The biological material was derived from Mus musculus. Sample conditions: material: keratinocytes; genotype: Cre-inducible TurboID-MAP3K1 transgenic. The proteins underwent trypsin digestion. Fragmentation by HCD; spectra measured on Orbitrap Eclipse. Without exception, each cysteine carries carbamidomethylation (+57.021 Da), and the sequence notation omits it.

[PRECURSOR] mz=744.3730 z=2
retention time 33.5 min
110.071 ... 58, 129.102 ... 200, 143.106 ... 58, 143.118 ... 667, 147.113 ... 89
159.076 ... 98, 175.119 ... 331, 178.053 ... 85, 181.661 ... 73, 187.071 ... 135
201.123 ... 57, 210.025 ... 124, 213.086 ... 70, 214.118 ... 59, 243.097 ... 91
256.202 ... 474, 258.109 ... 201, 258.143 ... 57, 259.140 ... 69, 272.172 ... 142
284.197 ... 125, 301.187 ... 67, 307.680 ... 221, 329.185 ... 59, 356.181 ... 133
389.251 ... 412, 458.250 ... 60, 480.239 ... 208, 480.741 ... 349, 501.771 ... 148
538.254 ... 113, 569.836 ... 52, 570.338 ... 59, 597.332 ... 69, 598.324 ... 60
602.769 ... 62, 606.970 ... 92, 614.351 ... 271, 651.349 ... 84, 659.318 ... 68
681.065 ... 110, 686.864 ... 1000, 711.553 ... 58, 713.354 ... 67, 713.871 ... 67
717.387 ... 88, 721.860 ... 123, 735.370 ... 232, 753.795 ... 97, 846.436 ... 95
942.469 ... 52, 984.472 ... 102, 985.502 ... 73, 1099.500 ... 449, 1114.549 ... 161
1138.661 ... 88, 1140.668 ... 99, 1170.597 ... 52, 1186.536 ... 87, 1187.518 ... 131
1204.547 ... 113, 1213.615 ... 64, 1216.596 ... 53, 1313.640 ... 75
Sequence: DAAVEREVNDLTR, confident, 99%
Molecular formula: C60H102N20O24 | Matched intensity: 41% | Cleavages seen: 9 of 12 | Protein: Periplakin (Ppl, Q9R269) | Precursor neutral mass: 1486.731 Da | Stretches of unproven order: V4-E5, V8-N9, L11-T12
Peak identities: 159.08 a2 | 175.12 y1 | 187.07 b2 | 214.12 int(VN) | 258.11 b3 | 259.14 y2-17 | 389.25 y3 | 501.77 y8(2+) | 651.35 y11(2+) | 686.86 y12(2+) | 717.39 y6 | 735.37 precursor-18(2+) | 846.44 y7 | 984.47 b9 | 985.50 y8-17 | 1099.50 b10 | 1114.55 y9-17 | 1213.62 y10-17 | 1313.64 b12